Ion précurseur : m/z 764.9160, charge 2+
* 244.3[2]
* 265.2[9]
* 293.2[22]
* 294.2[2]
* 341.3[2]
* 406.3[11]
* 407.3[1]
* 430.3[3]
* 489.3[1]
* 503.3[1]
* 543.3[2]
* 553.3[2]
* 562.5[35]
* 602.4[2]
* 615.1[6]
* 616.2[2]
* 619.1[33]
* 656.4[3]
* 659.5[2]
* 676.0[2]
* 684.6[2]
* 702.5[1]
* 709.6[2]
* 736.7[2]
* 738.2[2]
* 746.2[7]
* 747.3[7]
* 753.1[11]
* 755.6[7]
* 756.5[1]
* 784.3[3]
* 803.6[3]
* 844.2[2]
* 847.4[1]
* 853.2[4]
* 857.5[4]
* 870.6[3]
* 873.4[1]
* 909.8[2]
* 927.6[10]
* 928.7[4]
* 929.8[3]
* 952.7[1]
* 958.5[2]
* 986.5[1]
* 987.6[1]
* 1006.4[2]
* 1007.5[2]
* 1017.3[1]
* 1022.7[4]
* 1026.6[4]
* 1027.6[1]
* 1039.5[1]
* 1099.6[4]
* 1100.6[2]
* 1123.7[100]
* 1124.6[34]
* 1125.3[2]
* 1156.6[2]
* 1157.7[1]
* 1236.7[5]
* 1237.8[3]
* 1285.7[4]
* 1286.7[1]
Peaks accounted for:
y4 430.3
y5 543.3
y6 656.4
y7 755.6
y8 870.6
y9 927.6
y10 1026.6
y11 1123.7
y11++ 562.5
y12 1236.7
y12++ 619.1
b2 293.2
b3 406.3
b10 1099.6
b11 1156.6
b12 1285.7
a2 265.2
b3 iso1 407.3
y9 iso1 928.7
y10 iso1 1027.6
b10 iso1 1100.6
y11 iso1 1124.6
b11 iso1 1157.7
y12 iso1 1237.8
b12 iso1 1286.7
Interpretation: YEIPVGDVLIGEPK
How sure: 99%
Modifications: none; Formula: C71H113N15O22; Calculated mass: 1527.8185 Da; Mass error: -0.7 ppm; Intensity explained: 75%; Bonds covered: 11 of 13; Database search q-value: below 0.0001; Neutral mass: 1527.817 Da; Residues the ladder does not order: Y1-E2, P13-K14

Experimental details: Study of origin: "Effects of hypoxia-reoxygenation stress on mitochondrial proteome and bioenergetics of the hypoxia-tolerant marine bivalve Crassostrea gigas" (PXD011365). Sample from Magallana gigas. Sample details: material: gill mitochondria; extract: phosphoprotein-enriched mitochondrial proteins. Proteins were cut into peptides with trypsin. Fragment m/z values are accurate only to about 0.5.